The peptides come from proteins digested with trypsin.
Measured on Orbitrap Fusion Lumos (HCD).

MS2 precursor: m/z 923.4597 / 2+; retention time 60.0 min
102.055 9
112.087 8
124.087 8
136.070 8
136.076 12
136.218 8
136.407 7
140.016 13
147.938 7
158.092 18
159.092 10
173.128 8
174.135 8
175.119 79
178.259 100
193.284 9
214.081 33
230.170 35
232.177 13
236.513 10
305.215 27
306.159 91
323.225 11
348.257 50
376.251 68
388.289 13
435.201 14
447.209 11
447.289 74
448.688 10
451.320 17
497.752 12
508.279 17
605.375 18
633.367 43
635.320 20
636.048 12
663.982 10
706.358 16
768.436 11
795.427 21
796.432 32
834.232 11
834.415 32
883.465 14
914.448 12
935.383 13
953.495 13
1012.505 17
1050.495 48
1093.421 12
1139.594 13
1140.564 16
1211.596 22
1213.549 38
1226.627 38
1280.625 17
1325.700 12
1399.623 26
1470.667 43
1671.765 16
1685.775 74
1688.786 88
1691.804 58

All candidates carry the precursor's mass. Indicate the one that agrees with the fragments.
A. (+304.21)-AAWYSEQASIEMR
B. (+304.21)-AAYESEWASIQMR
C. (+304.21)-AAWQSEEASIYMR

Answer: A
Matched b and y ions per candidate: 18 for A, 6 for B and 8 for C.

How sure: very strong, 99%
Peaks accounted for: {"Imm-E": 102.055, "Imm-R-NH3": 112.087, "Imm-Y": 136.076, "y1-NH3": 158.092, "Imm-W": 159.092, "y1": 175.119, "tag ion": 305.215, "y2": 306.159, "a1": 348.257, "b1": 376.251, "y3": 435.201, "b2": 447.289, "a3": 605.375, "b3": 633.367, "y5": 635.320, "y6": 706.358, "a4": 768.436, "b4": 796.432, "y7": 834.415, "b5": 883.465, "precursor-H2O(2+)": 914.448, "b6": 1012.505, "y9": 1050.495, "b7": 1140.564, "b8": 1211.596, "y10": 1213.549, "b9-H2O": 1280.625, "y11": 1399.623, "y12": 1470.667}